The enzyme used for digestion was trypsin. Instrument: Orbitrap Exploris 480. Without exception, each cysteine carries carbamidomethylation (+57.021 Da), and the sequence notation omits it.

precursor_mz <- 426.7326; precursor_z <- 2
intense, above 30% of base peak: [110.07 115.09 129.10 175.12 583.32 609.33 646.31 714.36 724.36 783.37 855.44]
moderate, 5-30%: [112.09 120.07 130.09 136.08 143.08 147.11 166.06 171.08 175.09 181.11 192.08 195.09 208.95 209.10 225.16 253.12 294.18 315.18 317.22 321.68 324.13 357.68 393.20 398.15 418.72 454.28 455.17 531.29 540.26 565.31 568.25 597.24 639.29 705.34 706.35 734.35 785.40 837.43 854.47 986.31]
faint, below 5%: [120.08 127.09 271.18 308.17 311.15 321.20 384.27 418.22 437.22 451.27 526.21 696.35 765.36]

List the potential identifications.
KDGTYIR
Chance of being right: 0.90

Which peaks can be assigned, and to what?
112.09 (R-NH3 immonium), 136.08 (Y immonium), 175.12 (y1), 271.18 (y2-NH3), 418.22 (precursor-NH3 2+), 451.27 (y3), 609.33 (y5), 706.35 (y6-H2O), 724.36 (y6)